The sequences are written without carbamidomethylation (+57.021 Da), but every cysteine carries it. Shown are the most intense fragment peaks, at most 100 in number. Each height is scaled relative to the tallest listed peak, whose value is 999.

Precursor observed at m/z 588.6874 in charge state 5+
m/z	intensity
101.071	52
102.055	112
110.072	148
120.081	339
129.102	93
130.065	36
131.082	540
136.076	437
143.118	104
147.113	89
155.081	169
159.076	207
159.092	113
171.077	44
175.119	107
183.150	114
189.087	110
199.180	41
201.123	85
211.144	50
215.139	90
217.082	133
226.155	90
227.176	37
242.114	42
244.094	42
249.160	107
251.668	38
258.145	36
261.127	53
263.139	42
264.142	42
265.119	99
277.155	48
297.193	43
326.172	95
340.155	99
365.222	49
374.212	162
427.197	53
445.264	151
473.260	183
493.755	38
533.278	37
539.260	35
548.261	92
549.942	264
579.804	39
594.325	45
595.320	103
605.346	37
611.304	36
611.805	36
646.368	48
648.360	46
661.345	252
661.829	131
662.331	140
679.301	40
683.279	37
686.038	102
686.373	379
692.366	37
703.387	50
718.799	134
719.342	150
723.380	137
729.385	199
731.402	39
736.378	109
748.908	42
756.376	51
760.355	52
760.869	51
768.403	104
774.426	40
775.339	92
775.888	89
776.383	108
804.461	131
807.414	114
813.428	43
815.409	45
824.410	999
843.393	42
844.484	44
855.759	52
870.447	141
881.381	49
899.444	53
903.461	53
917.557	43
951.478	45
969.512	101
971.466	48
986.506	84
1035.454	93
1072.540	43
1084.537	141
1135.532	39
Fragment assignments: 147.113 is y1 | 595.320 is y4 | 723.380 is y5 | 870.447 is y6 | 969.512 is y7 | 1084.537 is y8 | 611.304 is y9++ | 661.829 is y10++ | 719.342 is y11++ | 775.888 is y12++ | 824.410 is y13++ | 549.942 is y13+++ | 855.759 is y21+++ | 159.076 is b2 | 129.102 is y1-H2O | 258.145 is y2-H2O | 815.409 is y13-H2O++ | 131.082 is a2 | 155.081 is internal PG | 183.150 is internal PL-CO | 189.087 is internal SE-CO | 211.144 is internal PL | 217.082 is internal SE | 326.172 is internal PLD | 679.301 is internal PLDTHD | 101.071 is immonium Q | 102.055 is immonium E | 110.072 is immonium H | 120.081 is immonium F | 136.076 is immonium Y | 611.805 is y9++ isotope | 662.331 is y10++ isotope | 776.383 is y12++ isotope
Ranking:
* SASEVDRM(ox)FPGVPLDTHDVFQYREK - 0.99
Monoisotopic mass: 2938.3920 Da; Explained intensity: 52%; Bonds covered: 13 of 24; From protein: Matrix metalloproteinase-9 (MMP9, P14780); Residues: 646-670; Organism: Homo sapiens; Precursor neutral mass: 2938.401 Da

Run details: The sample was obtained from Homo sapiens. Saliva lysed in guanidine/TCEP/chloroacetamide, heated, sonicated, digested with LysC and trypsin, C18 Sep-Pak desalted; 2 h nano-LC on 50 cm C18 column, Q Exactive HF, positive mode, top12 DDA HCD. Conditions of this sample: material: stimulated saliva; extract: LysC and trypsin digest; method: nano-LC C18 reversed phase, Q Exactive HF, top12 DDA HCD. The protease used was trypsin. The data were collected using HCD fragmentation.